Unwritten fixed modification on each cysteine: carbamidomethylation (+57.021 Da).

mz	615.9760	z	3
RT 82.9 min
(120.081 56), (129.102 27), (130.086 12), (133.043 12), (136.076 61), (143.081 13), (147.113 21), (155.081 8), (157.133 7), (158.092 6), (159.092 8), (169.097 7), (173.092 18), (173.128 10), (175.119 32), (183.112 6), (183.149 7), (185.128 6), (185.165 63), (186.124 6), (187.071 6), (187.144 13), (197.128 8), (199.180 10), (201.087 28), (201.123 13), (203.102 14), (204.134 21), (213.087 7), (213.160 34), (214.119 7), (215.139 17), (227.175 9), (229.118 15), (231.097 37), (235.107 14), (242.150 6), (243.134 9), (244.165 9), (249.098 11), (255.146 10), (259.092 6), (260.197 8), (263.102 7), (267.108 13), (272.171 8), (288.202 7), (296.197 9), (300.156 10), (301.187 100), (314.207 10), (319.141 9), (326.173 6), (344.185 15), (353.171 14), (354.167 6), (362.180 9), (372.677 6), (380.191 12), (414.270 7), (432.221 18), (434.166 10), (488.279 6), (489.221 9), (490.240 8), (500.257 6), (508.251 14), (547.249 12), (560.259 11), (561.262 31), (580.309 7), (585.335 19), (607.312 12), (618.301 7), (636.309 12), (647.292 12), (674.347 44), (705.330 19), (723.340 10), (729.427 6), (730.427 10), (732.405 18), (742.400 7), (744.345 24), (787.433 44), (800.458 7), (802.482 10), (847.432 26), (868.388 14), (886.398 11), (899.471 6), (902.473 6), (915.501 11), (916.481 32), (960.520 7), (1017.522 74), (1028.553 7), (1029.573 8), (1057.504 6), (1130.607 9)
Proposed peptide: EHLQQSYIDFGNIPGK
Estimated probability: 0.99
Modifications: none
Chemical formula: C83H124N22O26
Explained intensity: 37%
Backbone bonds with an ion: 13 of 15
Source protein: NIPA-like protein 2 (NIPAL2, Q9H841)
Residues: 333-348
Protein's organism: Homo sapiens
Order taken from the database: E1-H2, G11-N12
Ions assigned:
147.113: y(1)
204.134: y(2)
301.187: y(3)
414.270: y(4)
585.335: y(6)
732.405: y(7)
847.432: y(8)
960.520: y(9)
267.108: b(2)
380.191: b(3)
508.251: b(4)
636.309: b(5)
723.340: b(6)
362.180: b(6)++
886.398: b(7)
129.102: y(1)-H2O
130.086: y(1)-NH3
186.124: y(2)-H2O
249.098: b(2)-H2O
490.240: b(4)-H2O
618.301: b(5)-H2O
705.330: b(6)-H2O
353.171: b(6)-H2O++
868.388: b(7)-H2O
319.141: FGN internal
432.221: FGNI internal
434.166: DFGN internal
120.081: immonium F
136.076: immonium Y

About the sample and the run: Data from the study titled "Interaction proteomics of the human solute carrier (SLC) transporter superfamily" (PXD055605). Taxonomy: Homo sapiens. Experimental condition: strain: HEK 293 Jump In T-REx; material: cells; genotype: overexpression of strep-HA-tagged SLC15A3; treatment: doxycycline induction; dose: 1 µg/mL doxycycline; time: 24 h induction; medium: high-glucose DMEM with 10% FBS; extract: StrepTactin affinity purification. Protein cleavage by trypsin. The mass spectrometer used was Q Exactive, with HCD as the fragmentation method.